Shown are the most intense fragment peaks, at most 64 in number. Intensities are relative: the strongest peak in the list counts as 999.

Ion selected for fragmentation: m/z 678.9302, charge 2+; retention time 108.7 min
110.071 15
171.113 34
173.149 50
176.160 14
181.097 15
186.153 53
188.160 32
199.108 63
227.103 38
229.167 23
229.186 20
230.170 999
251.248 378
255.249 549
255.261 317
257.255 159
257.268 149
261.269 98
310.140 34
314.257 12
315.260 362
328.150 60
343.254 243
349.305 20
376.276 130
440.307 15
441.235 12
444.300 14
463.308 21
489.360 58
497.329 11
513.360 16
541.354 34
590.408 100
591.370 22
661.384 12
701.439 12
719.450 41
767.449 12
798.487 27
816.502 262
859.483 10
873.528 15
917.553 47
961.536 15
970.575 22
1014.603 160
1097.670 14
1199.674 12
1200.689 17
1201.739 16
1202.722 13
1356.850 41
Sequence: (tmt)-IPTPETLK(tmt)
ID confidence: weak, 50%
Runners-up: (tmt)-LPTPETLK(tmt), weak, 50%
The I/L forms fit the peaks equally well.
Neutral mass: 1355.846 Da
Explained peaks for the leading candidate: 376.276 y1, 489.360 y2, 590.408 y3, 719.450 y4, 816.502 y5, 917.553 y6, 1014.603 y7, 343.254 b1, 440.307 b2, 541.354 b3, 767.449 b5, 701.439 y4-H2O, 798.487 y5-H2O, 315.260 a1, 513.360 a3, 1356.850 parent, 310.140 int(TPE-H2O), 328.150 int(TPE), 441.235 int(PETL), 230.170 intact tag

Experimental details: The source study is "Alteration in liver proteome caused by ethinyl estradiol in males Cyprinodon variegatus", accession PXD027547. The sample was taken from Cyprinodon variegatus. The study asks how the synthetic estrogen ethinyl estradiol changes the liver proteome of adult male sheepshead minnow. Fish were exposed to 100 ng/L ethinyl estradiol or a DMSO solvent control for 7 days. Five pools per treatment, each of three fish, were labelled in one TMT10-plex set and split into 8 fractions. Sample details: run type: fraction series; material: liver; sex: male; TMT mix: 5 ethinyl estradiol 100 ng/L pools and 5 solvent control (DMSO) pools; time: 7 days exposure. Digestion was done with trypsin. Analysis was carried out on LTQ Orbitrap Elite.